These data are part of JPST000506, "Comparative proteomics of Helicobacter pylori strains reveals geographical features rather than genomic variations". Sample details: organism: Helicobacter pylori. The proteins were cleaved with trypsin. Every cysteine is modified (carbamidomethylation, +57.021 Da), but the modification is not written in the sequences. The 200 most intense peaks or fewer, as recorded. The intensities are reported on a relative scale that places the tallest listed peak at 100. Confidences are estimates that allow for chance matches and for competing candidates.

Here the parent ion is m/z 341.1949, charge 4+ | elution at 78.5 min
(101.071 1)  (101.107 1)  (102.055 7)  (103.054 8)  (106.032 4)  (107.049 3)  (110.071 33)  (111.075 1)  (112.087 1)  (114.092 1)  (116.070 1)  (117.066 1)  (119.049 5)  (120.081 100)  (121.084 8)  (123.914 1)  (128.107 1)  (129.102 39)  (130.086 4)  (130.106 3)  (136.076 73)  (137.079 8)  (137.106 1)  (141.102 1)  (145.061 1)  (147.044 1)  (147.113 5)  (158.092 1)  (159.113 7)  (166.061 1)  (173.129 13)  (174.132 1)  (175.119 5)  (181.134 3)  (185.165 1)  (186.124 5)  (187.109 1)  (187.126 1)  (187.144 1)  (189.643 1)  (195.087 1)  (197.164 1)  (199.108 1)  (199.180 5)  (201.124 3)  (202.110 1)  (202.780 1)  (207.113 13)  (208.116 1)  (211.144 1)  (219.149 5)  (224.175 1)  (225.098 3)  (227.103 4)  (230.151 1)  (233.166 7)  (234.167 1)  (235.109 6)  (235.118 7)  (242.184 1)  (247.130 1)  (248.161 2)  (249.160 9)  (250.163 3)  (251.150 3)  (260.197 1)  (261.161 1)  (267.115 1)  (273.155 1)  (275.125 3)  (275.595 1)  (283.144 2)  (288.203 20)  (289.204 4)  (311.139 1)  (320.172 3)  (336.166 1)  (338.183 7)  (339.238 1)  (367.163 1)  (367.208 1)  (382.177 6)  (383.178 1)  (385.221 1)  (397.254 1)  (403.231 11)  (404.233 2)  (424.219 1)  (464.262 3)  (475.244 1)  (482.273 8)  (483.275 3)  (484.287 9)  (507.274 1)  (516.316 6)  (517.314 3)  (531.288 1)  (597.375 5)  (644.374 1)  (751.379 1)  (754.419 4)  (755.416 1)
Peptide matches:
1. AYFLISGKPHTK	high
Theoretical neutral mass: 1360.7503 Da
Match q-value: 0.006
Stretches of unproven order: A1-Y2, S6-K8
Peaks accounted for:
immonium F	120.081
immonium Y	136.076
y1-18	129.102
immonium H	110.071
int. IS-28	173.129
a2	207.113
y4	482.273
immonium Y M+1	137.079
immonium F M+1	121.084
int. PH	235.118
int. FL-28	233.166
b3	382.177
b2	235.109
int. GK	186.124
y1	147.113
y7	754.419
y1-17	130.086
y4 M+1	483.275
int. IS	201.124
y4-18	464.262
y1-18 M+1	130.106
int. YF-28	283.144
y2	248.161
y7 M+1	755.416
immonium K	101.107
int. FL	261.161
b3 M+1	383.178
a2 M+1	208.116
int. PHT	336.166
immonium H M+1	111.075
y2-18	230.151
y3-18	367.208
int. SGK	273.155
int. FL-28 M+1	234.167
y3	385.221
int. IS-28 M+1	174.132
int. YF	311.139
int. GK M+1	187.126
int. SG	145.061
int. SG-28	117.066
y2-17^2	116.070